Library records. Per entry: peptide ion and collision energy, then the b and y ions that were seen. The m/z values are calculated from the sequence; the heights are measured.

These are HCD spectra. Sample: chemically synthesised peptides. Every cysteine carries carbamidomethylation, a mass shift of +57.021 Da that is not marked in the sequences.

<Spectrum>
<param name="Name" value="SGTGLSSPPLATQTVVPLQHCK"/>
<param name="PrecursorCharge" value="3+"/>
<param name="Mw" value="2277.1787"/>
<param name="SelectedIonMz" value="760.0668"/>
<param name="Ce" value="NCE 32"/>
<masses>145.061 147.113 246.108 303.130 307.143 391.703 416.214 441.237 444.202 503.246 541.295 572.261 590.278 605.324 655.848 685.345 691.366 782.398 784.384 796.435 844.961 881.466 888.477 897.468 931.993 968.505 980.535 1069.552 1081.582 1209.641 1310.688 1381.726 1494.810 1591.862 1593.848</masses>
<heights>4 2 8 15 16 15 15 5 30 6 1 18 4 1 1 5 9 100 10 8 97 30 7 3 4 4 12 2 16 5 12 6 2 5 2</heights>
<ann>"b2" "y1" "b3" "b4" "y2" "y6++" "b5" "y7++" "y3" "b6" "y9++" "y4" "b7" "y10++" "y11++" "y5" "y12++" "y6" "b9" "y14++" "y15++" "y7" "y16++" "b10" "y17++" "b11" "y8" "b12" "y9" "y10" "y11" "y12" "y13" "y14" "b17"</ann>
</Spectrum>

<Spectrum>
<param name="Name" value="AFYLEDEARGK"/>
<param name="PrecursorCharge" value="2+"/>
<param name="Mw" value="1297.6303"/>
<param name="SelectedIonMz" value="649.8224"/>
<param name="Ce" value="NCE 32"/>
<masses>147.113 204.134 219.113 360.235 382.176 402.696 431.272 459.238 495.260 540.770 560.315 614.304 624.303 675.342 804.385 917.469 1080.532 1095.510 1227.600</masses>
<heights>1 4 47 4 43 4 14 15 3 46 25 14 1 46 100 84 58 2 1</heights>
<ann>"y1" "y2" "b2" "y3" "b3" "y7++" "y4" "y8++" "b4" "y9++" "y5" "y10++" "b5" "y6" "y7" "y8" "y9" "b9" "y10"</ann>
</Spectrum>

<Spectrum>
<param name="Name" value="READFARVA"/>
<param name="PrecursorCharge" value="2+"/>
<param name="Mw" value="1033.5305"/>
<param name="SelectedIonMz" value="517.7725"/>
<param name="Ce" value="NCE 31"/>
<masses>189.123 286.151 345.224 345.664 357.188 375.201 416.262 423.714 472.215 563.330 619.283 678.357 690.321 749.394 878.437</masses>
<heights>10 7 3 4 4 9 5 85 96 100 33 9 23 28 30</heights>
<ann>"y2" "b2" "y3" "b6++" "b3" "y7++" "y4" "b7++" "b4" "y5" "b5" "y6" "b6" "y7" "y8"</ann>
</Spectrum>

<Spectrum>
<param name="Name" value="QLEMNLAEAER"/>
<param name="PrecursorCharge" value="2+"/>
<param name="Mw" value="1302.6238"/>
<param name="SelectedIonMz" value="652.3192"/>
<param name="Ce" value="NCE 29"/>
<masses>175.119 242.150 304.162 371.193 375.199 467.227 504.241 575.278 688.362 802.405 929.440 933.446 1062.488 1175.573</masses>
<heights>23 18 9 15 26 2 33 76 44 64 4 52 100 12</heights>
<ann>"y1" "b2" "y2" "b3" "y3" "y8++" "y4" "y5" "y6" "y7" "b8" "y8" "y9" "y10"</ann>
</Spectrum>

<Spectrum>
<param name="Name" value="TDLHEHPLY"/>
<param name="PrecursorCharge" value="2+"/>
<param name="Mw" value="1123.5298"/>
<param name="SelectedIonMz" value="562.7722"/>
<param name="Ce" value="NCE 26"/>
<masses>182.081 217.082 295.165 330.166 367.167 392.218 398.193 415.693 454.735 467.225 472.235 512.248 529.277 596.267 658.320 733.326 795.378 830.379 908.462 943.463 1023.489</masses>
<heights>8 13 10 4 6 69 10 33 49 13 100 8 5 19 13 92 22 4 9 8 1</heights>
<ann>"y1" "b2" "y2" "b3" "b6++" "y3" "y6++" "b7++" "y7++" "b4" "b8++" "y8++" "y4" "b5" "y5" "b6" "y6" "b7" "y7" "b8" "y8"</ann>
</Spectrum>

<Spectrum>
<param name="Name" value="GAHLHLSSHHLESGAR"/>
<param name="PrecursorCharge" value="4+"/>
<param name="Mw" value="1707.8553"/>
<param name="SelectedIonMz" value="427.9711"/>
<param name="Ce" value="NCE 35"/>
<masses>129.066 175.119 246.156 258.638 266.125 303.178 315.180 316.672 359.849 360.844 379.209 385.201 390.210 398.539 440.558 444.225 453.731 470.741 481.920 497.247 516.268 519.252 527.606 539.271 540.763 597.305 629.352 632.336 665.834 716.384 722.376 769.395 803.416 940.475 1080.518</masses>
<heights>9 20 3 18 28 12 5 2 7 3 24 45 73 2 3 9 26 14 7 16 35 100 16 8 54 27 8 74 15 5 3 48 6 8 4</heights>
<ann>"b2" "y1" "y2" "b5++" "b3" "y3" "b6++" "y6++" "b10+++" "y10+++" "b4" "y7++" "y4" "y11+++" "b12+++" "y12+++" "y8++" "b9++" "y13+++" "y9++" "b5" "y5" "y14+++" "b10++" "y10++" "y11++" "b6" "y6" "y12++" "b7" "y13++" "y7" "b8" "b9" "y10"</ann>
</Spectrum>

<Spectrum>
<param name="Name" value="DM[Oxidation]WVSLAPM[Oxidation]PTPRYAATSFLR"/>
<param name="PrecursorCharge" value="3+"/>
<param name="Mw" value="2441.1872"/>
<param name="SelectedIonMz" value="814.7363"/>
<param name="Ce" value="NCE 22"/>
<masses>175.119 263.070 449.149 548.217 635.249 748.333 812.419 819.371 847.938 904.480 947.996 997.530 1090.570</masses>
<heights>3 23 29 22 5 4 56 9 37 23 100 26 21</heights>
<ann>"y1" "b2" "b3" "b4" "b5" "b6" "y14++" "b7" "y15++" "y16++" "y17++" "y18++" "y19++"</ann>
</Spectrum>

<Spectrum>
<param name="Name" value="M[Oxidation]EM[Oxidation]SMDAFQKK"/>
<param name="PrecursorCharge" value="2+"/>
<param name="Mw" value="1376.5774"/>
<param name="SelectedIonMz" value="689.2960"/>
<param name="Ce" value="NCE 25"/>
<masses>147.113 275.208 277.085 403.266 424.121 511.153 550.335 551.257 615.778 621.372 642.193 736.399 757.220 828.257 867.439 954.471 975.326 1101.507 1103.384</masses>
<heights>33 45 61 32 46 28 30 58 26 84 11 57 54 13 44 100 25 71 20</heights>
<ann>"y1" "y2" "b2" "y3" "b3" "b4" "y4" "y9++" "y10++" "y5" "b5" "y6" "b6" "b7" "y7" "y8" "b8" "y9" "b9"</ann>
</Spectrum>

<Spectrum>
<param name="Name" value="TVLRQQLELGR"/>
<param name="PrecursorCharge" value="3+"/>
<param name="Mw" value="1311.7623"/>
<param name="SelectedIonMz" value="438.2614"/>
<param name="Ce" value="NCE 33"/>
<masses>175.119 201.123 232.140 294.179 299.687 345.224 363.716 470.309 474.267 500.288 556.830 587.351 598.367 606.365 715.410 726.426 839.510 843.468</masses>
<heights>4 9 2 1 1 9 1 1 11 7 100 4 2 11 1 3 1 2</heights>
<ann>"y1" "b2" "y2" "y5++" "b5++" "y3" "b6++" "b4" "y4" "y8++" "y9++" "y5" "b5" "y10++" "y6" "b6" "b7" "y7"</ann>
</Spectrum>

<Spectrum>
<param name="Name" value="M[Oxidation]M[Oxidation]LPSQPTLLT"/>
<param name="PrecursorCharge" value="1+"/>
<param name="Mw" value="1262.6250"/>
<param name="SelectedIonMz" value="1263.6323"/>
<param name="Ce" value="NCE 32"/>
<masses>233.150 295.078 346.234 408.162 505.215 544.334 592.247 672.393 720.305 817.358 856.477 918.406 969.562 1031.490 1116.597 1144.574</masses>
<heights>2 96 1 100 5 35 5 4 16 1 21 2 6 4 1 1</heights>
<ann>"y2" "b2" "y3" "b3" "b4" "y5" "b5" "y6" "b6" "b7" "y8" "b8" "y9" "b9" "y10" "b10"</ann>
</Spectrum>

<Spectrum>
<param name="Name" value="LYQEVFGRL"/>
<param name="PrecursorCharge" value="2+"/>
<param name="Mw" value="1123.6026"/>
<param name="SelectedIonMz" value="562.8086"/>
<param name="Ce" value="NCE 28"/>
<masses>132.102 246.650 277.155 288.203 296.184 345.224 405.213 424.735 492.293 497.261 506.267 534.256 591.361 633.324 720.404 780.393 848.462 993.515 1011.526</masses>
<heights>1 1 28 2 4 28 16 14 62 3 11 11 45 3 75 1 100 1 14</heights>
<ann>"y1" "y4++" "b2" "y2" "y5++" "y3" "b3" "y7++" "y4" "b8++" "y8++" "b4" "y5" "b5" "y6" "b6" "y7" "b8" "y8"</ann>
</Spectrum>